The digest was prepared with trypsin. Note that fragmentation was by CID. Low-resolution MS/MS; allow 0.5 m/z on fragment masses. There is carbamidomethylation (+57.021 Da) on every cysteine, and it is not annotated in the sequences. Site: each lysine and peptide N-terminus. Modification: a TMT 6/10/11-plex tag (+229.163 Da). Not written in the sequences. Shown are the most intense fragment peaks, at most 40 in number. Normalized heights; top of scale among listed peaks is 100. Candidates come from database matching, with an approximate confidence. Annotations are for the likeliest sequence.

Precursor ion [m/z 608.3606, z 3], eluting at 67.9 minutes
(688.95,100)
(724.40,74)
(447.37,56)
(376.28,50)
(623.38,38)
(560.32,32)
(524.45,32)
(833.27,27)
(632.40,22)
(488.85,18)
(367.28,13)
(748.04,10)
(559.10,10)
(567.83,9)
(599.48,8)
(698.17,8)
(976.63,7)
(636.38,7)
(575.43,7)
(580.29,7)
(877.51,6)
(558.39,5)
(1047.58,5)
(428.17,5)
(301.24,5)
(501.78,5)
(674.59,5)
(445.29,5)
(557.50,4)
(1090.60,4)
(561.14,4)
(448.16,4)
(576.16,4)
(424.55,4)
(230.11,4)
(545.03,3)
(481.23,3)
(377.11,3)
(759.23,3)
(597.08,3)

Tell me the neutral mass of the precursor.
1822.060 Da = 3 × (m/z − 1.00728).

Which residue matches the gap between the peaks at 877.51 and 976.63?
Between the peaks lies a gap of 99.12, matching valine (V), for which the residue mass is 99.07.

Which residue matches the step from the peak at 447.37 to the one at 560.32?
The two peaks differ by 112.95; this matches leucine or isoleucine (L/I), residue mass 113.08.

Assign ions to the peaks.
376.28 y1, 377.11 y1 iso1, 424.55 y6++, 447.37 y2, 488.85 b7++, 524.45 b8++, 559.10 b9-H2O++, 560.32 y3, 561.14 y3 iso1, 567.83 b9++, 623.38 b10-H2O++, 632.40 b10++, 688.95 b11++, 724.40 b12++, 877.51 b6, 976.63 b7, 1047.58 b8

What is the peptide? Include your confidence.
SLGNYLVASEIAK
Confidence in the match: confident

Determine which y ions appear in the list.
y1, y2, y3 and y6.

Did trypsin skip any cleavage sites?
No, none.